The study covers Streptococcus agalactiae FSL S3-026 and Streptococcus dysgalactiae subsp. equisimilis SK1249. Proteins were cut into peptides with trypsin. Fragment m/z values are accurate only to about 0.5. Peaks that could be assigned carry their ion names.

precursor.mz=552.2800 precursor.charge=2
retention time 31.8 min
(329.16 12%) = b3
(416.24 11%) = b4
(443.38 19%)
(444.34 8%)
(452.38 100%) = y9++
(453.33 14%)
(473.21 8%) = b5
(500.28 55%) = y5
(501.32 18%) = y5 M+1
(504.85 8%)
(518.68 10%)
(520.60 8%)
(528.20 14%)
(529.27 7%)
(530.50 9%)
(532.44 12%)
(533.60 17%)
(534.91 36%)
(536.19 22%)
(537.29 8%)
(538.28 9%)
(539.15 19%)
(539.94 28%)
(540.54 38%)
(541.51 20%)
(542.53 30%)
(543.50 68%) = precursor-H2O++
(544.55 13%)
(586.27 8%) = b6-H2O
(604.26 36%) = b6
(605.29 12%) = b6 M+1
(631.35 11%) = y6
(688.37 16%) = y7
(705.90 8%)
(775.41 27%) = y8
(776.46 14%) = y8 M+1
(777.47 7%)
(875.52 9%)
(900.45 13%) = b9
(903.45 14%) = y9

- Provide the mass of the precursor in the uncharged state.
  The calculation (m/z − 1.00728) × 2 returns 1102.545 Da.

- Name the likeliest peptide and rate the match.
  {"SIQSGMPAQGK": "high, 99%"}

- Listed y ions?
  y5, y6, y7, y8 and y9.

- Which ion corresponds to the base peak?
  Assignment for m/z 452.38: y9++, i.e. the last 9 residues (QSGMPAQGK), charge 2+.

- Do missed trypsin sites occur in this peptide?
  No, none.